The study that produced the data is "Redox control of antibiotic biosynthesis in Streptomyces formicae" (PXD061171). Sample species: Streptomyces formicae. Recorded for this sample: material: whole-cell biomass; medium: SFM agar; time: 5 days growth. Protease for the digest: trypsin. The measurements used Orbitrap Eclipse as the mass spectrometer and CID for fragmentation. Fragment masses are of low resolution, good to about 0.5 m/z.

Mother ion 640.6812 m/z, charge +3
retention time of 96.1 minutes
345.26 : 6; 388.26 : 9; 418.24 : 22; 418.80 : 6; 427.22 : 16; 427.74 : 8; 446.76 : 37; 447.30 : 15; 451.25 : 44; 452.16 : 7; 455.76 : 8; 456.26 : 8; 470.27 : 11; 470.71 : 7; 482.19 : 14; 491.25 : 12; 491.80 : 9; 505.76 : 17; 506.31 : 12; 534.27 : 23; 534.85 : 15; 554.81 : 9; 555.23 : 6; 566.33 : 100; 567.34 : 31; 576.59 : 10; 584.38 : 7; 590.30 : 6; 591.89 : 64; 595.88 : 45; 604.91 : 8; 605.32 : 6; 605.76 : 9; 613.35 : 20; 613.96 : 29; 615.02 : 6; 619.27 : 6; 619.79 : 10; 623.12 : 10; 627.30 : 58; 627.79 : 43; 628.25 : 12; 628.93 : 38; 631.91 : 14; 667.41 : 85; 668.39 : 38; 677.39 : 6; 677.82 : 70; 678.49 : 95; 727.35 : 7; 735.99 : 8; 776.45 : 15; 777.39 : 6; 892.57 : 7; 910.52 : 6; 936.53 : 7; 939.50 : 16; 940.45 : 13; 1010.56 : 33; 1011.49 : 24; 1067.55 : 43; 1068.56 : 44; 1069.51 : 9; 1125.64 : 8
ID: (tmtpro)-WVWYAGWTDK(tmtpro)
Conf.: 99%
Formula: C82[13C]14H132N16[15N]4O21; Error: -0.5 ppm; Explained intensity: 49%; Bonds covered: 8 of 9; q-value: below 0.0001; Observed mass: 1919.022 Da; Residues the ladder does not order: W1-V2
Labelled peaks:
mz,ion
427.22,y4++
451.25,y1
452.16,y1 13C
455.76,y5++
470.27,b4++
491.25,b1 or y6++
505.76,b5++
534.27,b6++
566.33,y2
567.34,y2 13C
590.30,b2
627.30,b7++
667.41,y3
668.39,y3 13C
677.82,b8++
776.45,b3
777.39,b3 13C
892.57,y5-H2O
910.52,y5
939.50,b4
1010.56,b5
1011.49,b5 13C
1067.55,b6